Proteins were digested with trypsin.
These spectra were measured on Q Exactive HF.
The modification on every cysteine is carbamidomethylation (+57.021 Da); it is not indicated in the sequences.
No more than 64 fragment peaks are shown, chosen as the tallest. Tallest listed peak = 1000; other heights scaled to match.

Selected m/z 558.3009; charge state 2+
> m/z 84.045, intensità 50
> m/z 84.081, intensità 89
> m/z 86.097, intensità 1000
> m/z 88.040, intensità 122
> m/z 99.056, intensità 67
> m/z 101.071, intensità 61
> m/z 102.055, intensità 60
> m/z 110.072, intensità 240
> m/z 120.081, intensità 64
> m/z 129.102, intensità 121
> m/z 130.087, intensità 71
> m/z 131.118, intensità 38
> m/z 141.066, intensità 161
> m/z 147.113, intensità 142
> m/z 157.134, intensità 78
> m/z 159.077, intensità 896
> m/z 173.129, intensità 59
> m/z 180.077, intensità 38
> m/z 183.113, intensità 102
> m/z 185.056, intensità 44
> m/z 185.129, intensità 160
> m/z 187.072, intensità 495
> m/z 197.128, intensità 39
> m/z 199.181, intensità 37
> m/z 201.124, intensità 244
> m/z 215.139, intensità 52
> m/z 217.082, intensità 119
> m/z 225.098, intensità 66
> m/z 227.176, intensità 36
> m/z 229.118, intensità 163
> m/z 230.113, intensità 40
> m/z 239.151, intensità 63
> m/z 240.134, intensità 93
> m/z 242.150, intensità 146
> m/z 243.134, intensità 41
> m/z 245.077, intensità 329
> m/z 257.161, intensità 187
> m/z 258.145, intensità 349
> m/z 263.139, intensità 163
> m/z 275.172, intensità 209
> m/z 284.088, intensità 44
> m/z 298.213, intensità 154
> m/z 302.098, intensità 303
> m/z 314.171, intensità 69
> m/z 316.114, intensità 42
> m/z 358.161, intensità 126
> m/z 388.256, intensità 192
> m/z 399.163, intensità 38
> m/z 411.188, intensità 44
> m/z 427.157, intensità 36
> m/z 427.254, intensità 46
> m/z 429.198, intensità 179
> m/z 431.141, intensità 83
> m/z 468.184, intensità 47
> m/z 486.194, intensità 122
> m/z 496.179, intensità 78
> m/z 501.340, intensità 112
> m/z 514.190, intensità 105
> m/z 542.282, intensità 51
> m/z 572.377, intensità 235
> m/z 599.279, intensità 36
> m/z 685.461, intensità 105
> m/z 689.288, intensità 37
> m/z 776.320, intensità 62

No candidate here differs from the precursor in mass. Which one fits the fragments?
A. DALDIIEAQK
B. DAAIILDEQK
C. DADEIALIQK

DADEIALIQK, option C. Matched b and y ions stand at 3 for A, 3 for B and 9 for C.

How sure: 99%
Ion assignments:
* 147.11 = y1
* 275.17 = y2
* 388.26 = y3
* 501.34 = y4
* 572.38 = y5
* 685.46 = y6
* 187.07 = b2
* 302.10 = b3
* 431.14 = b4
* 129.10 = y1-H2O
* 130.09 = y1-NH3
* 257.16 = y2-H2O
* 258.15 = y2-NH3
* 284.09 = b3-H2O
* 88.04 = a1
* 159.08 = a2
* 157.13 = IA-CO internal
* 185.13 = IA internal
* 199.18 = LI-CO internal
* 215.14 = EI-CO internal
* 217.08 = DE-CO internal
* 227.18 = LI internal
* 242.15 = IQ internal
* 243.13 = EI internal
* 245.08 = DE internal
* 298.21 = IAL internal
* 314.17 = EIA internal
* 316.11 = ADE internal
* 358.16 = DEI internal
* 427.25 = EIAL internal
* 429.20 = ADEI internal
* 84.05 = immonium E-H2O
* 84.08 = immonium K-NH3
* 86.10 = immonium L/I
* 101.07 = immonium Q
* 102.06 = immonium E